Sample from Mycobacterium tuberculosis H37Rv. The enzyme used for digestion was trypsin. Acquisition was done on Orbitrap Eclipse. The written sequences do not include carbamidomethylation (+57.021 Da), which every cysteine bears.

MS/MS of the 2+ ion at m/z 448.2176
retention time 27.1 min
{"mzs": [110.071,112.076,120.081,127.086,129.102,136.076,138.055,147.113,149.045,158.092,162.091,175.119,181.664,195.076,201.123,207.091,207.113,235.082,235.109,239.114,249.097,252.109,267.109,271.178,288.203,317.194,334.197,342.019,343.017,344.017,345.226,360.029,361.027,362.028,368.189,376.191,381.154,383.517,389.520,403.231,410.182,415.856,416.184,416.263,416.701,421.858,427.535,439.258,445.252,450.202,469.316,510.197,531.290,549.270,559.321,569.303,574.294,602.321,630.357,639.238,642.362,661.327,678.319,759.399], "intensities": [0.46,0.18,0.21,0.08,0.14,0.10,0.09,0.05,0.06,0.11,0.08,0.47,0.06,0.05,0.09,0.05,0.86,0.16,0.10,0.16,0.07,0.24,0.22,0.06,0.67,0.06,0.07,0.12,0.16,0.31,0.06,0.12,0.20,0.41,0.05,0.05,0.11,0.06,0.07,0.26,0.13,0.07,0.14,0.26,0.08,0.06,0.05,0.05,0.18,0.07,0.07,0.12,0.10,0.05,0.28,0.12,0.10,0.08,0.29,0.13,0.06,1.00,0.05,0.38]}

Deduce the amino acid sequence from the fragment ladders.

The 2+ precursor ion, m/z 448.2176, has neutral mass 894.421 Da.

y-ion series, C-terminus onward, starting at 19.018 (water plus a proton):
y1 175.119: +156.101 = R
y3 317.194: +142.075 = maybe A + A
y4 445.252: +128.058 = Q
y5 574.294: +129.042 = E
y6 661.327: +87.033 = S
Final y -> MH+: 234.10 = a gap that fits A + Y, or F + S, or H + P (order open)

Result: (234.10 Da)SEQ(142.075 Da)R, incomplete where a mass is shown.

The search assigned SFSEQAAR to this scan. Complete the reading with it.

234.10 Da is SF, whose residues add up to 234.100.
142.075 Da is AA, whose residues add up to 142.074.
The peptide's calculated mass is 894.420 Da.

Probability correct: 99%
Fragment annotation: 175.119: y1 | 317.194: y3 | 445.252: y4 | 574.294: y5 | 661.327: y6 | 235.109: b2 | 158.092: y1-NH3 | 207.113: a2 | 120.081: imm. F
Probably mixed in: HEVDAGLR, 2+, precursor 448.73. Ions: 267.109: b2 | 288.203: y2 | 345.226: y3 | 416.263: y4 | 531.290: y5 | 630.357: y6 | 759.399: y7